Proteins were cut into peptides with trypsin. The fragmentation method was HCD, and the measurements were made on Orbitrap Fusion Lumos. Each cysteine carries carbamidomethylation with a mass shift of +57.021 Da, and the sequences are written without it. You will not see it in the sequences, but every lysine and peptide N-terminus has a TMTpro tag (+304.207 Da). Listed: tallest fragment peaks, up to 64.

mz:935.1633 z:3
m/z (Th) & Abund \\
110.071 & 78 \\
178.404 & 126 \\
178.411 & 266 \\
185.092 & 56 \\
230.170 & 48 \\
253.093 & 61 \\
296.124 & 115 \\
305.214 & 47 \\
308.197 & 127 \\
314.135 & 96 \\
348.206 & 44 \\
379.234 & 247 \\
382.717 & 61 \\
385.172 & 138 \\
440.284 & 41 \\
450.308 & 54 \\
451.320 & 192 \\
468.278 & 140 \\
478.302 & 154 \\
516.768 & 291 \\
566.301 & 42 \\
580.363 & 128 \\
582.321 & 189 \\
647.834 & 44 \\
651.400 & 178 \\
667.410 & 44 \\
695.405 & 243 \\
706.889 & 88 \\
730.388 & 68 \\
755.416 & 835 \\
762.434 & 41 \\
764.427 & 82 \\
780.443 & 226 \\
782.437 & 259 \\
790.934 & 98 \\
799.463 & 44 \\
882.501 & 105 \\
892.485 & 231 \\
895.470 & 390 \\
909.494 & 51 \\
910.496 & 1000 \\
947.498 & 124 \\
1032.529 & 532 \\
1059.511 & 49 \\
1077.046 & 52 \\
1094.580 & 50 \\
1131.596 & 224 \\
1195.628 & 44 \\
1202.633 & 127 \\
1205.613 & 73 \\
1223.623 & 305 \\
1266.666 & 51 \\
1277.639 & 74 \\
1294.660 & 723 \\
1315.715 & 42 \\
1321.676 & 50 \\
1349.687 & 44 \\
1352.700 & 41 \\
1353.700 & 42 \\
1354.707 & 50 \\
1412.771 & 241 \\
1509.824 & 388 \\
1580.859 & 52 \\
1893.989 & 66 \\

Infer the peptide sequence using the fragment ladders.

Neutral precursor mass: 2802.468 Da, from m/z 935.1633 at charge 3+.

y series | from C-terminus | start H2O + H+ (19.018):
y1 451.320: +432.302 = K(+304.21)
y2 580.363: +129.043 = E
y3 651.400: +71.037 = A
y4 780.443: +129.043 = E
y5 895.470: +115.027 = D
y6 1032.529: +137.059 = H
y7 1131.596: +99.067 = V
y8 1202.633: +71.037 = A
y9 1315.715: +113.082 = L/I
y10 1412.771: +97.056 = P
y11 1509.824: +97.053 = P
y12 1580.859: +71.035 = A
y 1893.989: +313.130 = an unassigned stretch
Last y ion to MH+: 909.49 = an unassigned stretch

Stepping through the b ions from the N-terminus, beginning from a proton (1.007):
b1 468.278: +467.271 = Y with the terminal +304.21
b2 582.321: +114.043 = N
b3 695.405: +113.084 = L/I
b4 782.437: +87.032 = S
b5 910.496: +128.059 = Q
b7 1094.580: +184.084 = a gap consistent with P + S
b8 1223.623: +129.043 = E
b9 1294.660: +71.037 = A

That gives YNLSQ[184.084 Da]EAPPLAVHDEAEK; these steps do not settle the rest. L is written for L/I.

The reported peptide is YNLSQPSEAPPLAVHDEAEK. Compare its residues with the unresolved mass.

184.084 Da is PS, whose residues add up to 184.085.
The whole peptide comes to 2802.469 Da, against 2802.468 measured.

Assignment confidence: near certain
Fragment annotation:
| m/z | ion |
|---|---|
| 110.071 | immonium H |
| 185.092 | internal PS |
| 253.093 | internal HD |
| 296.124 | internal PSE-H2O |
| 305.214 | whole tag |
| 308.197 | internal PPL |
| 314.135 | internal PSE |
| 379.234 | internal APPL |
| 385.172 | internal PSEA |
| 440.284 | a1 |
| 451.320 | y1 |
| 468.278 | b1 |
| 478.302 | internal PPLAV |
| 516.768 | y6²⁺ |
| 566.301 | y7²⁺ |
| 580.363 | y2 |
| 582.321 | b2 |
| 651.400 | y3 |
| 667.410 | a3 |
| 695.405 | b3 |
| 706.889 | y10²⁺ |
| 755.416 | y11²⁺ |
| 762.434 | y4-H2O |
| 764.427 | b4-H2O |
| 780.443 | y4 |
| 782.437 | b4 |
| 790.934 | y12²⁺ |
| 882.501 | a5 |
| 892.485 | b5-H2O |
| 895.470 | y5 |
| 910.496 | b5 |
| 947.498 | y15²⁺ |
| 1032.529 | y6 |
| 1077.046 | b17²⁺ |
| 1094.580 | b7 |
| 1131.596 | y7 |
| 1195.628 | a8 |
| 1202.633 | y8 |
| 1205.613 | b8-H2O |
| 1223.623 | b8 |
| 1266.666 | a9 |
| 1277.639 | b9-NH3 |
| 1294.660 | b9 |
| 1315.715 | y9 |
| 1412.771 | y10 |
| 1509.824 | y11 |
| 1580.859 | y12 |
| 1893.989 | y15 |